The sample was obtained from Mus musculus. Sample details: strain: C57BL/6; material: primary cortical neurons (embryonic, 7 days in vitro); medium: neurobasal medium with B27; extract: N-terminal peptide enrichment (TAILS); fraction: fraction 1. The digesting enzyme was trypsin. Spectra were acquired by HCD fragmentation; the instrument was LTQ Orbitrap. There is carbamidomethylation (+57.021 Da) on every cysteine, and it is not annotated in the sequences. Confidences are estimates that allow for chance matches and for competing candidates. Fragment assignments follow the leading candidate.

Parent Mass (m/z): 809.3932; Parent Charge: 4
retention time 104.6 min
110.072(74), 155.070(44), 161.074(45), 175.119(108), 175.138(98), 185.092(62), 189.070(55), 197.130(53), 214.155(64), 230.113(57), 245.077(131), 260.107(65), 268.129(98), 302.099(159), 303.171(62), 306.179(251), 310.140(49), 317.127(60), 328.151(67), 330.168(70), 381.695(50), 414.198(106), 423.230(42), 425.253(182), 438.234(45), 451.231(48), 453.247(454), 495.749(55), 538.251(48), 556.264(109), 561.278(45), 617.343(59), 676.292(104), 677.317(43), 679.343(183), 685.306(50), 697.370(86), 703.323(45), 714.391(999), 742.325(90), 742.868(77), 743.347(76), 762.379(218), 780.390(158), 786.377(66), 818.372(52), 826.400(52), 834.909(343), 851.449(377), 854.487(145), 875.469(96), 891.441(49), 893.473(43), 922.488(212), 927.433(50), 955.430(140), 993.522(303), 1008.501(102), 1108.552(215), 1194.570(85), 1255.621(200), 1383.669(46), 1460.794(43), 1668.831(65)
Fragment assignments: 714.39 is y6; 453.25 is b4; 851.45 is y7; 834.91 is y15^2+; 993.52 is y9; 306.18 is b3; 762.38 is b7-18; 1108.55 is y10; 922.49 is y8; 1255.62 is y11; 679.34 is b6; 425.25 is a4; 302.10 is int(DEG); 780.39 is b7; 245.08 is int(DE); 556.26 is int(PETLD); 175.12 is y1; 414.20 is int(PSTQ); 676.29 is int(PSTQFD); 1008.50 is b9; 175.14 is b2; 875.47 is b8-18; 697.37 is y6-17; 1194.57 is b11; 742.87 is y13^2+; 110.07 is H immonium; 330.17 is int(TLD); 328.15 is int(PET); 786.38 is y14^2+; 260.11 is int(MQ); 185.09 is int(PS); 317.13 is int(GMQ); 617.34 is y5; 230.11 is int(TQ); 189.07 is int(GM); 826.40 is y15-17^2+; 685.31 is int(PETLDE); 891.44 is y16^2+; 310.14 is int(PET-18); 1383.67 is y12; 161.07 is int(GM-28); 893.47 is b8
Suggested sequence: [+32.0564]-AAMFPETLDEGMQIPSTQFDAAHPTNVQR
Probability: 0.90
PTMs: a deuterated dimethyl label on the N-terminus; Elemental formula: C140H212[2H]4N38O46S2; Calculated monoisotopic mass: 3233.5423 Da; Mass error: +0.4 ppm; Cleavages seen: 21 of 28; Organism: Mus musculus; Observed mass: 3233.544 Da; Residues the ladder does not order: A1-A2, P5-E6, E10-G11, M12-Q13, T25-Q28